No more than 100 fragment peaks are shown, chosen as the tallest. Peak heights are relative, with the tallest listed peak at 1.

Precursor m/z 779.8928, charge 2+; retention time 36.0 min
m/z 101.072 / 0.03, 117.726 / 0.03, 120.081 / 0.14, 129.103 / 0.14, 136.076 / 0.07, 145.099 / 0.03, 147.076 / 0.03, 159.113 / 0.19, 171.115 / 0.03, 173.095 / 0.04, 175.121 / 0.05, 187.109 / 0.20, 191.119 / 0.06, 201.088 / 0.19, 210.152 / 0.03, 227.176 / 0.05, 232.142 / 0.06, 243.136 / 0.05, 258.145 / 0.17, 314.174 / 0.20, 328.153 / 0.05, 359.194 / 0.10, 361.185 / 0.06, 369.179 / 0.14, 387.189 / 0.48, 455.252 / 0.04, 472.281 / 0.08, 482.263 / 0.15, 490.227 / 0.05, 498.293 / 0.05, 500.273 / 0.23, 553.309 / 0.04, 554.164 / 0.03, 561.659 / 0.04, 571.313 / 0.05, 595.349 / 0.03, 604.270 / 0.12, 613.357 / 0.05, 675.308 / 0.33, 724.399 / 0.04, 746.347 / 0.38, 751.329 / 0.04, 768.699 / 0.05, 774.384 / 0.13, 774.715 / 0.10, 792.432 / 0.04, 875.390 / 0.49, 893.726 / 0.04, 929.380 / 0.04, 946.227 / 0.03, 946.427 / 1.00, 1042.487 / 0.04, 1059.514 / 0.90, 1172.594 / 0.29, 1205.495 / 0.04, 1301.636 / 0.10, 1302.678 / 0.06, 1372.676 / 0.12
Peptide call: SVAEILAEAANEEGR
Reliability: 50%
Runners-up: SVAEIIAEAANEEGR, 50%
Leucine and isoleucine cannot be told apart here.
Observed mass: 1557.771 Da
Fragment annotation, assuming the first: 946.427 is y9 | 1059.514 is y10 | 875.390 is y8 | 387.189 is b4 | 746.347 is y7 | 675.308 is y6 | 1172.594 is y11 | 500.273 is b5 | 187.109 is b2 | 314.174 is internal-AEI | 201.088 is internal-AE | 159.113 is a2 | 258.145 is b3 | 482.263 is b5-H2O | 369.179 is b4-H2O | 1372.676 is y13 | 604.270 is y5 | 1301.636 is y12 | 359.194 is a4 | 472.281 is a5 | 232.142 is y2 | 361.185 is y3 | 613.357 is b6 | 243.136 is internal-EI | 490.227 is y4 | 227.176 is internal-IL | 175.121 is y1 | 1042.487 is y10-NH3 | 595.349 is b6-H2O | 171.115 is internal-VA

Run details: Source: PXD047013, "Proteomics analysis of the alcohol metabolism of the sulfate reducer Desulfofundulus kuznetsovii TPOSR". organism=Desulfofundulus sp. TPOSR. Digest: trypsin. Which instrument and fragmentation? Orbitrap Exploris 480 and HCD.